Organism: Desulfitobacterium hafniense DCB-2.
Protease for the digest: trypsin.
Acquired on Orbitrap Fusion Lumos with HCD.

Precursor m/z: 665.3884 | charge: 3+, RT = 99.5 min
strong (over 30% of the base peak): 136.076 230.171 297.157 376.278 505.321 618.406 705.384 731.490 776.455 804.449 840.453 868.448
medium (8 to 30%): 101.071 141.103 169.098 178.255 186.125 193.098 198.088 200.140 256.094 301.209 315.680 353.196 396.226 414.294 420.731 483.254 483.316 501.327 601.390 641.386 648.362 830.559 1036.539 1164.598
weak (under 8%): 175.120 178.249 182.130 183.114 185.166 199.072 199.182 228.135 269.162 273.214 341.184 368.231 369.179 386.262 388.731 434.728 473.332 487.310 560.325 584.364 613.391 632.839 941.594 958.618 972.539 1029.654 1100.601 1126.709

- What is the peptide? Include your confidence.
  (tmt)-ALSM(ox)GYPAQVILEK(tmt)
Match confidence: 99%
Not ruled out: none found

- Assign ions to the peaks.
  y(1): 376.278
y(2): 505.321
y(3): 618.406
y(4): 731.490
y(5): 830.559
y(6): 958.618
y(7): 1029.654
y(8): 1126.709
b(1): 301.209
b(2): 414.294
b(3): 501.327
b(4): 648.362
b(5): 705.384
b(6): 868.448
b(8): 1036.539
b(9): 1164.598
y(2)-H2O: 487.310
y(6)-NH3: 941.594
b(3)-H2O: 483.316
b(4)-CH4SO: 584.364
b(5)-CH4SO: 641.386
b(6)-CH4SO: 804.449
b(8)-CH4SO: 972.539
b(9)-CH4SO: 1100.601
a(1): 273.214
a(3): 473.332
a(6): 840.453
internal PA-CO: 141.103
internal PA: 169.098
internal QV-CO: 200.140
internal QV: 228.135
internal PAQ: 297.157
internal PAQV: 396.226
imm(Q): 101.071
imm(Y): 136.076
whole tag: 230.171

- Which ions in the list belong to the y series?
  y1, y2, y3, y4, y5, y6, y7 and y8.

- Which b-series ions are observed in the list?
  b1, b2, b3, b4, b5, b6, b8 and b9.

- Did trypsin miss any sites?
  Missed cleavages: none.